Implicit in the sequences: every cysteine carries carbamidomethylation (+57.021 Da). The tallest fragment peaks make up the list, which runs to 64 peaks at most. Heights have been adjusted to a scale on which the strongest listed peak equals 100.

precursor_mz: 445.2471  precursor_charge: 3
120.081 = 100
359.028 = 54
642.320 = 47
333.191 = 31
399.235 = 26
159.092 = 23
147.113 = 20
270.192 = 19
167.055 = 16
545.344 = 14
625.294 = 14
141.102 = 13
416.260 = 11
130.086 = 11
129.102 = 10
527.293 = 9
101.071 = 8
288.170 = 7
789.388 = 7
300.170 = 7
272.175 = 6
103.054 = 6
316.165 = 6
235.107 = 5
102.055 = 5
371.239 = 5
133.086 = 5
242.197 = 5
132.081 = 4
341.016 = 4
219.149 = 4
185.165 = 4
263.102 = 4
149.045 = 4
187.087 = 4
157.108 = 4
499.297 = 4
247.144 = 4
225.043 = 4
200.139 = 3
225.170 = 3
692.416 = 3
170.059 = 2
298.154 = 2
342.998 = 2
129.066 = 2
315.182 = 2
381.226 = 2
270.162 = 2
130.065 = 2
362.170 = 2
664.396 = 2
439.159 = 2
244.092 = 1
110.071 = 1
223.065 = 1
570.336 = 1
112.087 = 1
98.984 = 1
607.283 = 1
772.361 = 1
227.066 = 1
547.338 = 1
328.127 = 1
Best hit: RLEQDFVLWK (99%)
Modifications: none; Elemental formula: C63H96N16O16; Calculated mass: 1332.7190 Da; Explained intensity: 70%; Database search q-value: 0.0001; Organism: Helicobacter pylori; Observed mass: 1332.719 Da; Order not shown by the fragments: R1-L2, V7-L8
Interpreted peaks:
immonium F 120.081
b(5) 642.320
y(2) 333.191
b(3) 399.235
immonium W 159.092
y(1) 147.113
b(2) 270.192
y(4) 545.344
b(5)-NH3 625.294
y(1)-NH3 130.086
y(1)-H2O 129.102
b(4) 527.293
immonium Q 101.071
b(6) 789.388
LW internal 300.170
LW-CO internal 272.175
y(2)-NH3 316.165
DF-CO internal 235.107
immonium E 102.055
a(3) 371.239
a(2) 242.197
FV-CO internal 219.149
DF internal 263.102
a(4) 499.297
FV internal 247.144
y(5) 692.416
y(2)-H2O 315.182
b(3)-H2O 381.226
DFV internal 362.170
QD internal 244.092
immonium R-NH3 112.087
b(6)-NH3 772.361

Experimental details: Conditions of this sample: organism: Helicobacter pylori. For digestion, trypsin was used.